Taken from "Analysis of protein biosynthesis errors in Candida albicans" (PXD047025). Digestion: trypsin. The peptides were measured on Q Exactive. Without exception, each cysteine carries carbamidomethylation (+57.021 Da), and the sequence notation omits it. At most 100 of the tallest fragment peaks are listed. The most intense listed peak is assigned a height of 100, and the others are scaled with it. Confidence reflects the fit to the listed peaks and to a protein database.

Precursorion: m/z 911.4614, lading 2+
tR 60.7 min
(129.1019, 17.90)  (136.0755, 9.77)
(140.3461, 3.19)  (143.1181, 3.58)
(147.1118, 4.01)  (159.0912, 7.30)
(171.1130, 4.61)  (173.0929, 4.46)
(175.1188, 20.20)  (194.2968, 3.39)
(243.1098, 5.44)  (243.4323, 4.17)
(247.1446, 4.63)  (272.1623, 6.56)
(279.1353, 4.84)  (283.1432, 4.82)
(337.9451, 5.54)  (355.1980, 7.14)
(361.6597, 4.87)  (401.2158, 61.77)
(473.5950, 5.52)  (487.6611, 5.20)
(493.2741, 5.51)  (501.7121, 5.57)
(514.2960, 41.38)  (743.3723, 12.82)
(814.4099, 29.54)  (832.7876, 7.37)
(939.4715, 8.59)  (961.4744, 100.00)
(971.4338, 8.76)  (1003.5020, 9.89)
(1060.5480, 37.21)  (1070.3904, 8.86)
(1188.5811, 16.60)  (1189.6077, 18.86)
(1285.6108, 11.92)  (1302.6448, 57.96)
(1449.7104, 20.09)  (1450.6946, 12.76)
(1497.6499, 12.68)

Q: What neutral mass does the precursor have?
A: The expression (m/z − 1.00728) × 2 evaluates to 1820.908 Da.

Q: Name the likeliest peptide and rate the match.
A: VATTFNQVFANDIPER (firm)

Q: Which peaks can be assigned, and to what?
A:
  143.1181 a2
  171.1130 b2
  173.0929 int(AT)
  175.1188 y1
  243.1098 int(NQ)
  247.1446 int(VF)
  272.1623 b3
  355.1980 b4-H2O
  401.2158 y3
  514.2960 y4
  743.3723 y6
  814.4099 y7
  961.4744 y8
  1060.5480 y9
  1188.5811 y10
  1285.6108 y11-NH3
  1302.6448 y11
  1449.7104 y12

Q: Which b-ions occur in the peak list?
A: b2 and b3.

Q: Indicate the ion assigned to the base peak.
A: m/z 961.4744 is y8: the last 8 residues (FANDIPER), charge 1+.